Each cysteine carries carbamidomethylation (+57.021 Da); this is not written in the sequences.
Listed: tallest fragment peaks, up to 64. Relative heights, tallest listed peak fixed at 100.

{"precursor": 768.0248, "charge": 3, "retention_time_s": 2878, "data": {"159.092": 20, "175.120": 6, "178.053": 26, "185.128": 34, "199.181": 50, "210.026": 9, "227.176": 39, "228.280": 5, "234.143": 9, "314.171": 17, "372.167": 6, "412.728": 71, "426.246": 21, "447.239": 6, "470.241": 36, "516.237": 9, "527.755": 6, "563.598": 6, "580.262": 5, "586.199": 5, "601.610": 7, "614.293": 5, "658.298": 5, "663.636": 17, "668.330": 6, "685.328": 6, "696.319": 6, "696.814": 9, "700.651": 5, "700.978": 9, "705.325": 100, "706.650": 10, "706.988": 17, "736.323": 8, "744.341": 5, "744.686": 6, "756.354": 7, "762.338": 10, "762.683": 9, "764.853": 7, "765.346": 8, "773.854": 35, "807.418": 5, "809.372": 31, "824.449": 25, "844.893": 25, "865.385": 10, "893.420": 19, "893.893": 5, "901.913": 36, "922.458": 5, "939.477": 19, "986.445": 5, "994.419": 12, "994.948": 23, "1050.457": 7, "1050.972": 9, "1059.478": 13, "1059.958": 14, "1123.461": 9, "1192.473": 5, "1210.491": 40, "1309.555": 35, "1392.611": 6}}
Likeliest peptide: ALEWNAAHPEEDDGGQRPPGR (0.99)
Elemental formula: C97H144N32O34 | Precursor error: +0.1 ppm | Share of listed intensity explained: 63% | Bonds covered: 13 of 20 | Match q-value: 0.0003 | Order taken from the database: P9-E11, G14-R17, P18-G20
Peaks accounted for:
| m/z | ion |
|---|---|
| 705.325 | y13(2+) |
| 412.728 | y8(2+) |
| 470.241 | y9(2+) |
| 901.913 | y17(2+) |
| 773.854 | y14(2+) |
| 185.128 | b2 |
| 809.372 | y15(2+) |
| 824.449 | y8 |
| 844.893 | y16(2+) |
| 994.948 | y18(2+) |
| 426.246 | y4 |
| 159.092 | imm. W |
| 893.420 | b8 |
| 939.477 | y9 |
| 706.988 | y19(3+)+i |
| 314.171 | b3 |
| 663.636 | y18(3+) |
| 1059.478 | y19(2+) |
| 706.650 | y19(3+) |
| 696.814 | y13-NH3(2+) |
| 765.346 | y14-NH3(2+) |
| 764.853 | y14-H2O(2+) |
| 1392.611 | y13-NH3 |
| 527.755 | y10(2+) |
| 372.167 | WNA internal |
| 685.328 | b6 |
| 175.120 | y1 |
| 696.319 | y13-H2O(2+) |
| 614.293 | b5 |
| 986.445 | y18-NH3(2+) |
| 586.199 | PEEDD internal |
| 744.341 | y20(3+) |
| 807.418 | y8-NH3 |
Probable co-eluting peptide: IIVSEEENCDISK, 2+, precursor 768.36. Ions: b2 227.176, y2 234.143, y8 994.419, y9 1123.461, y10 1210.491, y11 1309.555

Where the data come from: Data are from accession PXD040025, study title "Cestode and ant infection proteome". Sample organism: Temnothorax nylanderi. The study asks how the cestode Anomotaenia brevis changes its ant intermediate host Temnothorax nylanderi, which lives longer and changes behaviour and colour when infected. Haemolymph proteomes of infected ants and uninfected ants were compared to find parasite-secreted proteins and shifts in host proteins. Peptides were produced with trypsin as the protease. The instrument in this experiment was Q Exactive HF; ions were fragmented by HCD.